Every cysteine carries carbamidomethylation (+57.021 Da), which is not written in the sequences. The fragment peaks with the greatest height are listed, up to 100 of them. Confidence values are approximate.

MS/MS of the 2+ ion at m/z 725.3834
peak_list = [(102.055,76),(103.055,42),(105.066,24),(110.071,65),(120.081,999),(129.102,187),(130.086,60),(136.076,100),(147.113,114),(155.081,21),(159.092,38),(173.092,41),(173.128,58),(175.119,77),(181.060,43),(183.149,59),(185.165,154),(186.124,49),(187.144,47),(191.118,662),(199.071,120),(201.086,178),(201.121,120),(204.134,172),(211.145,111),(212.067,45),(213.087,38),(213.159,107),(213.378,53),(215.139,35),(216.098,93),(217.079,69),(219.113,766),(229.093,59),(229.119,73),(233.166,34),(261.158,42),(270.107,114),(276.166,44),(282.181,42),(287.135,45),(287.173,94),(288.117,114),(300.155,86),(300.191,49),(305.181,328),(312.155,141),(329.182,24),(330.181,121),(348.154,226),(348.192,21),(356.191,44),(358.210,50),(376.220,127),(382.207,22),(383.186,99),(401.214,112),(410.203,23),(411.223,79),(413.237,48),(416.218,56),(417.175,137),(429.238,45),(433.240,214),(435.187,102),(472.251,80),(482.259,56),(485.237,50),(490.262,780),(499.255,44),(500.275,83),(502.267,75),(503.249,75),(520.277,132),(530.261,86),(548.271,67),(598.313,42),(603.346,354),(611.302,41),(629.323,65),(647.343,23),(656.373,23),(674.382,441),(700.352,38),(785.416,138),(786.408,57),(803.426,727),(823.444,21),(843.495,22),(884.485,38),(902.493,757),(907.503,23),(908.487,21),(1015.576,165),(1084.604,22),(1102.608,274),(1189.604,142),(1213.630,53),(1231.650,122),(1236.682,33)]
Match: FAESLVEAIGGATGK (confidence 99%)
Modifications: none; Calculated monoisotopic mass: 1448.7511 Da; Share of listed intensity explained: 78%; Cleavages seen: 13 of 14; Source protein: Malate dehydrogenase (DPMN_015917, A0A9D4S426); Protein's organism: Dreissena polymorpha; Order taken from the database: F1-A2
Interpreted peaks:
E immonium: 102.06
F immonium: 120.08
y_1-H2O: 129.10
y_1-NH3: 130.09
y_1: 147.11
internal-AT-H2O: 155.08
internal-AT: 173.09
internal-SL-CO: 173.13
internal-LV-CO: 185.17
y_2-H2O: 186.12
a_2: 191.12
internal-AE: 201.09
internal-SL: 201.12
y_2: 204.13
internal-LV: 213.16
b_2: 219.11
internal-VE: 229.12
internal-AES-H2O: 270.11
internal-SLV-H2O: 282.18
internal-GGAT: 287.14
y_3-H2O: 287.17
internal-AES: 288.12
internal-VEA: 300.16
internal-SLV: 300.19
y_3: 305.18
y_8-NH3++: 329.18
b_3: 348.15
y_4-H2O: 358.21
y_4: 376.22
internal-LVEA: 413.24
y_5-NH3: 416.22
b_4-H2O: 417.18
y_5: 433.24
b_4: 435.19
y_6-H2O: 472.25
y_6: 490.26
a_5: 520.28
b_5-H2O: 530.26
b_5: 548.27
y_7: 603.35
b_6-H2O: 629.32
b_6: 647.34
y_8-H2O: 656.37
y_8: 674.38
y_9-H2O: 785.42
y_9: 803.43
y_10-H2O: 884.49
y_10: 902.49
y_11: 1015.58
y_12-H2O: 1084.60
y_12: 1102.61
y_13-H2O: 1213.63
y_13: 1231.65

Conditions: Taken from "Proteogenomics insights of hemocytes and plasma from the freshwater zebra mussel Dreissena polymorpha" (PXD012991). Species sampled: Dreissena polymorpha. Digestion: trypsin. Note that the instrument was Q Exactive.